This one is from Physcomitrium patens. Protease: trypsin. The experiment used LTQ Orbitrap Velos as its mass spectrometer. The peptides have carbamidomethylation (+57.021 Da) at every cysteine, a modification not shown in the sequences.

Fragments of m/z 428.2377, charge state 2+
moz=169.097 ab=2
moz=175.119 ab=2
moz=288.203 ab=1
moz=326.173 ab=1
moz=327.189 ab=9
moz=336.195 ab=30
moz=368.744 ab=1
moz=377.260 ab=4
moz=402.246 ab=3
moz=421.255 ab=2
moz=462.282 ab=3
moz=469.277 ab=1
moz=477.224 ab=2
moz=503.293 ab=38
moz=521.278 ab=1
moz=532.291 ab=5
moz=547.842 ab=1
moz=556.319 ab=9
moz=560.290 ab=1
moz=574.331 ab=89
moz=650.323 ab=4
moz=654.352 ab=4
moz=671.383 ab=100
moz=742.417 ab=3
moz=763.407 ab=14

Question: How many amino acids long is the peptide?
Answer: Length: 8 residues.

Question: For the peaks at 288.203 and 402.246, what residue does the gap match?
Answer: With a residue mass of 114.043, asparagine (N) matches the gap of 114.043.

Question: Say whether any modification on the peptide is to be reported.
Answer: Yes; acetylation on the N-terminus.

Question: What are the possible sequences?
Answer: (ac)-AAPATNLR (firm)

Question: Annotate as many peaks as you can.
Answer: 671.383 (y6) | 574.331 (y5) | 503.293 (y4) | 336.195 (y6^2) | 556.319 (y5-H2O) | 327.189 (y6-H2O^2) | 654.352 (y6-NH3) | 742.417 (y7) | 402.246 (y3) | 175.119 (y1) | 169.097 (int(AP)) | 288.203 (y2)

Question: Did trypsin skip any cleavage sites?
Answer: None present.

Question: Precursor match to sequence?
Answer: Theoretical m/z 428.2378; mass error -0.2 ppm.